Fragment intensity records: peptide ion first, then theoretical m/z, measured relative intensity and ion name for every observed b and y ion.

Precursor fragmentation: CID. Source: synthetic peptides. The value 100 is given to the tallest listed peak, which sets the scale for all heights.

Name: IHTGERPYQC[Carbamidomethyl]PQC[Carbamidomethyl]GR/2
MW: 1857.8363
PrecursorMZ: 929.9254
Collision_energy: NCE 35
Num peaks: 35
352.198 6 b3
392.171 4 y3
396.212 1 b7++
409.219 1 b4
453.189 1 y7++
520.230 6 y4
538.262 10 b5
583.247 4 y9++
617.282 33 y5
661.298 70 y10++
670.314 2 b11++
694.363 42 b6
725.819 6 y11++
734.344 6 b12++
754.330 8 y12++
777.313 19 y6
791.416 3 b7
804.854 23 y13++
814.359 6 b13++
842.870 4 b14++
873.383 12 y14++
905.372 8 y7
954.479 5 b8
1068.435 3 y8
1082.538 17 b9
1165.488 100 y9
1242.568 9 b10
1321.589 5 y10
1339.621 1 b11
1450.631 2 y11
1467.680 9 b12
1507.653 1 y12
1608.701 1 y13
1627.710 1 b13
1684.732 8 b14

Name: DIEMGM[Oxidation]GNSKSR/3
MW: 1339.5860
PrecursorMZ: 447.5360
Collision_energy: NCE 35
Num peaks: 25
131.579 1 y2++
175.119 1 y1
229.118 12 b2
239.143 1 y4++
262.151 1 y2
296.164 1 y5++
324.675 2 y6++
358.161 12 b3
390.246 1 y3
426.703 11 y8++
477.278 1 y4
489.201 1 b4
492.223 22 y9++
540.228 1 b10++
546.223 1 b5
556.745 100 y10++
583.744 1 b11++
591.321 1 y5
613.287 1 y11++
648.342 1 y6
693.258 1 b6
750.280 1 b7
795.378 1 y7
852.399 1 y8
864.323 1 b8

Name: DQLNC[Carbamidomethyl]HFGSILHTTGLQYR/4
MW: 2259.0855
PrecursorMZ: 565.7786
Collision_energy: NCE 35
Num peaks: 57
175.119 1 y1
233.624 1 y3++
244.093 7 b2
290.166 1 y4++
318.677 1 y5++
338.182 1 y2
357.177 1 b3
363.533 1 y9+++
369.201 1 y6++
384.658 1 b6++
401.228 1 y10+++
419.725 1 y7++
430.238 1 y11+++
449.246 1 y12+++
458.193 1 b7++
466.241 1 y3
471.220 1 b4
474.891 1 b12+++
486.703 1 b8++
488.254 1 y8++
498.268 1 y13+++
508.574 1 b13+++
530.219 1 b9++
542.256 2 b14+++
543.955 3 y14+++
544.796 1 y9++
561.263 1 b15+++
579.325 1 y4
597.298 6 y15+++
601.338 1 y10++
631.250 1 b5
635.313 22 y16+++
636.346 14 y5
641.644 1 b17+++
643.303 1 b11++
673.365 100 y12++
695.999 1 b18+++
711.833 1 b12++
737.394 1 y6
746.899 2 y13++
768.309 1 b6
812.880 1 b14++
815.428 1 y14++
838.442 1 y7
841.391 1 b15++
895.444 1 y15++
897.933 1 b16++
915.378 1 b7
952.465 1 y16++
961.963 1 b17++
972.399 1 b8
975.501 1 y8
1043.494 1 b18++
1059.431 1 b9
1088.585 1 y9
1172.515 1 b10
1285.599 1 b11

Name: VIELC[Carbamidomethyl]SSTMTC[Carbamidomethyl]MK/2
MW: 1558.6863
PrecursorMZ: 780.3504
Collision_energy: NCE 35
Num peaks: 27
278.153 8 y2
342.202 9 b3
386.164 1 y6++
438.184 13 y3
455.286 8 b4
473.196 1 y8++
539.232 24 y4
553.211 4 y9++
609.753 4 y10++
615.317 15 b5
670.272 11 y5
674.274 19 y11++
702.349 6 b6
730.816 13 y12++
771.320 100 y6
789.381 1 b7
858.352 13 y7
890.429 4 b8
945.384 32 y8
1021.469 10 b9
1105.414 40 y9
1122.517 4 b10
1218.499 21 y10
1282.548 3 b11
1347.541 16 y11
1413.588 4 b12
1460.625 1 y12

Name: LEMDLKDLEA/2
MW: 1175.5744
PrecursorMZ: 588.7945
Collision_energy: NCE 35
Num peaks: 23
219.098 4 y2
243.134 19 b2
288.155 1 y5++
332.182 1 y3
374.174 5 b3
402.211 1 y7++
423.207 3 b7++
447.209 3 y4
467.731 7 y8++
479.749 8 b8++
489.201 9 b4
532.252 91 y9++
544.271 100 b9++
575.304 9 y5
602.285 16 b5
688.388 8 y6
730.380 3 b6
803.415 10 y7
845.407 7 b7
934.455 38 y8
958.491 20 b8
1063.498 2 y9
1087.534 5 b9

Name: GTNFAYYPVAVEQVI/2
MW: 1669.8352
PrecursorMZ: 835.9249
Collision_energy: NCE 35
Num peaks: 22
273.119 1 b3
359.229 3 y3
420.188 3 b4
488.271 5 y4
491.225 19 b5
587.340 7 y5
654.288 89 b6
658.377 17 y6
757.445 11 y7
817.352 100 b7
854.498 62 y8
914.404 3 b8
1013.473 17 b9
1017.562 81 y9
1084.510 5 b10
1180.625 10 y10
1183.578 18 b11
1251.662 5 y11
1312.621 5 b12
1398.730 1 y12
1440.679 6 b13
1539.748 1 b14

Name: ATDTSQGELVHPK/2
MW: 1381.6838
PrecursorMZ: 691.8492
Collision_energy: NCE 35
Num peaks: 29
244.166 44 y2
288.119 2 b3
381.224 53 y3
389.167 14 b4
390.224 2 y7++
454.253 2 y8++
476.199 8 b5
480.293 20 y4
497.769 6 y9++
548.293 41 y10++
570.270 1 b11++
593.377 43 y5
604.257 12 b6
605.807 45 y11++
618.796 1 b12++
656.331 13 y12++
661.279 11 b7
722.420 14 y6
779.441 90 y7
790.321 11 b8
903.405 11 b9
907.500 34 y8
994.532 38 y9
1002.474 33 b10
1095.579 9 y10
1139.533 100 b11
1210.606 8 y11
1236.585 2 b12
1311.654 1 y12

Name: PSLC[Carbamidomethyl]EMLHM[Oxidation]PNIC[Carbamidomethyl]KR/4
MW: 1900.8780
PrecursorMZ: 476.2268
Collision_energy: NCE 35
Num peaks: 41
152.111 1 y2++
155.086 1 y3+++
175.119 10 y1
185.092 16 b2
230.795 2 y5+++
232.126 4 y3++
263.146 2 y6+++
298.176 5 b3
303.214 8 y2
312.158 6 y7+++
357.844 16 y8+++
394.216 14 y6++
395.539 7 y9+++
439.219 22 y10+++
458.207 78 b4
463.245 54 y3
467.733 100 y7++
484.720 7 b8++
536.263 99 y8++
558.238 1 b9++
573.272 63 y13+++
576.329 28 y4
576.596 28 b14+++
587.249 21 b5
592.805 36 y9++
602.282 98 y14+++
658.325 31 y10++
663.786 35 b11++
690.372 6 y5
718.290 10 b6
720.328 6 b12++
722.846 15 y11++
787.424 13 y6
800.343 2 b13++
802.862 67 y12++
831.374 2 b7
859.404 1 y13++
864.390 1 b14++
934.460 3 y7
968.433 1 b8
1115.468 1 b9

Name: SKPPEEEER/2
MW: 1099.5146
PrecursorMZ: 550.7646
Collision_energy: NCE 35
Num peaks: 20
175.119 4 y1
216.134 5 b2
270.145 1 b5++
304.162 4 y2
313.187 1 b3
334.666 3 b6++
346.148 1 y5++
399.187 1 b7++
410.240 1 b4
433.204 1 y3
443.201 100 y7++
507.249 2 y8++
539.282 5 b5
562.247 1 y4
668.325 4 b6
691.289 1 y5
788.342 5 y6
797.368 2 b7
885.395 30 y7
926.410 2 b8